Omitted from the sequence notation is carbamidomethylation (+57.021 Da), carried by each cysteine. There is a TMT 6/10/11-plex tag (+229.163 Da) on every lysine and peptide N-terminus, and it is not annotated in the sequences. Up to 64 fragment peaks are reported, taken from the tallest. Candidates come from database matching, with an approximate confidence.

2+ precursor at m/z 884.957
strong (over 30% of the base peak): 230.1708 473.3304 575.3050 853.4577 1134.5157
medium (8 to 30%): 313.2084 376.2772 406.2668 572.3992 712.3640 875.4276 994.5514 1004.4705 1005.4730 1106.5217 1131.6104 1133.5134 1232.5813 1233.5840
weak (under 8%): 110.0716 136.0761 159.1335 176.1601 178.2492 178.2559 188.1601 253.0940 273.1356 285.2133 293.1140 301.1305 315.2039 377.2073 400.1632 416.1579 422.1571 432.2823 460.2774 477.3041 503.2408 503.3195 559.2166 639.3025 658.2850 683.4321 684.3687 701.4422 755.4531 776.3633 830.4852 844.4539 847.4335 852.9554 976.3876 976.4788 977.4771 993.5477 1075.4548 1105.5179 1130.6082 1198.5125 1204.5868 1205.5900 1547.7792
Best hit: M[Oxidation]FDHYEEVPK (confident, 99%)
Molecular formula: C75[13C]8H123N15[15N]2O23S; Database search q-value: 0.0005; From protein: Elongation factor G (fusA, B8G1W3); Position in protein: 670-679; Taxon: Desulfitobacterium hafniense; Measured neutral mass: 1767.899 Da; Peptide ends: one end was not made by the enzyme; Stretches of unproven order: F2-D3
What each peak is: 473.3304 y2+; 575.3050 b3-CH4SO+; 230.1708 intact tag; 1133.5134 b7-CH4SO+; 712.3640 b4-CH4SO+; 376.2772 y1+; 875.4276 b5-CH4SO+; 572.3992 y3+; 1004.4705 b6-CH4SO+; 1232.5813 b8-CH4SO+; 110.0716 immonium H; 830.4852 y5+; 639.3025 b3+; 377.2073 b1+; 701.4422 y4+; 559.2166 HYEE internal; 460.2774 b2-CH4SO+; 1130.6082 y7+; 993.5477 y6+; 136.0761 immonium Y; 400.1632 FDH internal; 422.1571 YEE internal; 776.3633 b4+; 416.1579 DHY internal; 852.9554 precursor-CH4SO++; 683.4321 y4-H2O+

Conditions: The material is from Desulfitobacterium hafniense DCB-2. Sample details: strain: DCB-2; material: cells; extract: OFF-Gel peptide fraction; fraction: 02. The proteins underwent trypsin digestion. Run on Orbitrap Fusion Lumos, fragmented with HCD.